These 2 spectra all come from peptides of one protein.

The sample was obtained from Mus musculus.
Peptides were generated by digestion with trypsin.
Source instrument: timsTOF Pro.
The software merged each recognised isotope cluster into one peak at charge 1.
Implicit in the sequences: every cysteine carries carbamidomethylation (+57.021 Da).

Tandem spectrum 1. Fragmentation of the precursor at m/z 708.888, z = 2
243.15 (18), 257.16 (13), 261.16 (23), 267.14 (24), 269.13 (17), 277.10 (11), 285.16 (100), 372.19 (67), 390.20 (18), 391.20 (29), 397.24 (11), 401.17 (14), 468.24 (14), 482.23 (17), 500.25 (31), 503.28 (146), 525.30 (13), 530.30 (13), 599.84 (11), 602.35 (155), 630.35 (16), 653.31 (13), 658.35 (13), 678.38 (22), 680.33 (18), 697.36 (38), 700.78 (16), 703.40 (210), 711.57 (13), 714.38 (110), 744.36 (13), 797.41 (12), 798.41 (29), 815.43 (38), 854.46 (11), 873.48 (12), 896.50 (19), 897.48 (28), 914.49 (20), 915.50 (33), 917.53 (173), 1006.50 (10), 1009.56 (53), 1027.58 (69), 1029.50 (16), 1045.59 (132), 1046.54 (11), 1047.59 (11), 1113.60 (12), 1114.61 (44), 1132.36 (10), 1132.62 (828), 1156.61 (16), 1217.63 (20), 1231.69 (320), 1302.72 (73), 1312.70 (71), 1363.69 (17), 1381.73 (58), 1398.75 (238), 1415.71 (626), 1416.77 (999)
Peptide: NAVSQK(hib)TVLENK
Match confidence: 90%
Not ruled out: none found
Peaks accounted for:
a3: 257.16
y2: 261.16
b3-H2O: 267.14
b3: 285.16
b4: 372.19
y3: 390.20
b5-H2O: 482.23
b5: 500.25
y4: 503.28
y5: 602.35
b6-NH3: 697.36
y6: 703.40
b6: 714.38
b7-H2O: 797.41
b7-NH3: 798.41
b7: 815.43
b8-H2O: 896.50
b8-NH3: 897.48
b8: 914.49
y7: 917.53
b9-H2O: 1009.56
b9: 1027.58
y8: 1045.59
y9-H2O: 1114.61
y9: 1132.62
b10: 1156.61
y10: 1231.69
y11: 1302.72
prec: 1416.77

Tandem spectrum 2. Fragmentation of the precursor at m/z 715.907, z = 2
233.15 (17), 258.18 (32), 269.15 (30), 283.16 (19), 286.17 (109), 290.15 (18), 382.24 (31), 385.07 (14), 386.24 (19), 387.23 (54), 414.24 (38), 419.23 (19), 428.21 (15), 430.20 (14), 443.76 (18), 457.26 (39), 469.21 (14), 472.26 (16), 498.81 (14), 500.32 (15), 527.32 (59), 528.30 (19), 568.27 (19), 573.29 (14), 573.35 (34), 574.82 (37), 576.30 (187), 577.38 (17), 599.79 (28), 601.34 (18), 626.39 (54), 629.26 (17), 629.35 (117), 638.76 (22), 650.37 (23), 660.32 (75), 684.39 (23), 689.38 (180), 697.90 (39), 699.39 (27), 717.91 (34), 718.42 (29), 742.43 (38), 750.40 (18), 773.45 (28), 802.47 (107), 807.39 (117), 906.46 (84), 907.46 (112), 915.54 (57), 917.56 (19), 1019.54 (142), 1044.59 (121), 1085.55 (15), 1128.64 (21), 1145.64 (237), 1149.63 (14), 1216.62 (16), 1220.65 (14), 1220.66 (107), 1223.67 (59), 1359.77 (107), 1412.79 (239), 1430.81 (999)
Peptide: AK(hib)TELLLSAEAAK
Match confidence: 90%
Not ruled out: none found
Peaks accounted for:
a2: 258.18
b2-NH3: 269.15
b2: 286.17
int TELL: 457.26
y6: 576.30
b5: 629.35
y7: 689.38
b6: 742.43
y8: 802.47
y9: 915.54
y10: 1044.59
y11: 1145.64
y12: 1359.77
prec: 1430.81

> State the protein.
Early endosome antigen 1 (Eea1, Q8BL66).

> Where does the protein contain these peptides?
AKTELLLSAEAAK (646-658), NAVSQKTVLENK (984-995).

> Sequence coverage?
2% of the protein: 25 of 1411 residues.